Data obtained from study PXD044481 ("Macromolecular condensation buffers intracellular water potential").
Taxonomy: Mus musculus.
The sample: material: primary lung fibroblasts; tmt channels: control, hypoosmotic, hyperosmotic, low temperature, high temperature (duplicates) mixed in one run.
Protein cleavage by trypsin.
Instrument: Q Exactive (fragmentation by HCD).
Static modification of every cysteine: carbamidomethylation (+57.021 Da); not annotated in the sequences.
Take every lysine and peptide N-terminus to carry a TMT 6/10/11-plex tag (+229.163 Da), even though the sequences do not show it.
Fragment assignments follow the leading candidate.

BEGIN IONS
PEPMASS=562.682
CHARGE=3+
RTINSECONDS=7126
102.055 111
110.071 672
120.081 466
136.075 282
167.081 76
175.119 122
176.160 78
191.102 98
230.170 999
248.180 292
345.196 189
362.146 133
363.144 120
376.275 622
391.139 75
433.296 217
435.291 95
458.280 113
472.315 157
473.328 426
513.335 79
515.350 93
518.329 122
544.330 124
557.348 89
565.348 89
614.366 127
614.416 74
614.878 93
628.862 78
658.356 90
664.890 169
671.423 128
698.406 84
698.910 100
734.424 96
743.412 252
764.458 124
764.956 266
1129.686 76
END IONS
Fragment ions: 102.055 is immonium E | 230.170 is intact tag | 345.196 is b1 | 376.275 is y1 | 458.280 is b2 | 472.315 is y7 2+ | 515.350 is y2-NH3 | 557.348 is b3 | 565.348 is y9 2+ | 614.366 is b4 | 614.416 is y3-NH3 | 614.878 is y10 2+ | 671.423 is y11 2+ | 743.412 is b5 | 1129.686 is y9
Suggested sequence: DLVGELGAAVRK (very strong)
Share of listed intensity explained: 42%; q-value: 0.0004; Source protein: Tissue alpha-L-fucosidase (Fuca1, Q99LJ1); Position in protein: 149-160; Precursor neutral mass: 1685.024 Da; Stretches of unproven order: L6-R11